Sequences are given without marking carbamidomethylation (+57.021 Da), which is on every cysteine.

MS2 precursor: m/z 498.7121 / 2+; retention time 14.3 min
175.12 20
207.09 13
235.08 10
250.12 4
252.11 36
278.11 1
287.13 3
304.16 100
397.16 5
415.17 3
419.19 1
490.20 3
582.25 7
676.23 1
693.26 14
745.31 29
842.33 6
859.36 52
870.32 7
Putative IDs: {"HNYYDER": 0.99}
Modified residues: none | Calculated monoisotopic mass: 995.4097 Da | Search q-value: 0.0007 | Order not fixed by the main ion series: none
Ions assigned:
* 175.12 = y1
* 235.08 = b2-NH3
* 250.12 = NY-CO internal
* 252.11 = b2
* 278.11 = NY internal
* 287.13 = y2-NH3
* 304.16 = y2
* 397.16 = b3-H2O
* 415.17 = b3
* 419.19 = y3
* 490.20 = parent-NH3²⁺
* 582.25 = y4
* 676.23 = b5-NH3
* 693.26 = b5
* 745.31 = y5
* 842.33 = y6-NH3
* 859.36 = y6

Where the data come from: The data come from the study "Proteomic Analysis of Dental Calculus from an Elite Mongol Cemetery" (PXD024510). Sample details: organism: Homo sapiens; material: dental calculus (archaeological); extract: SP3 protein extraction, trypsin digest. The protease here was trypsin. Analysis was carried out on Q Exactive.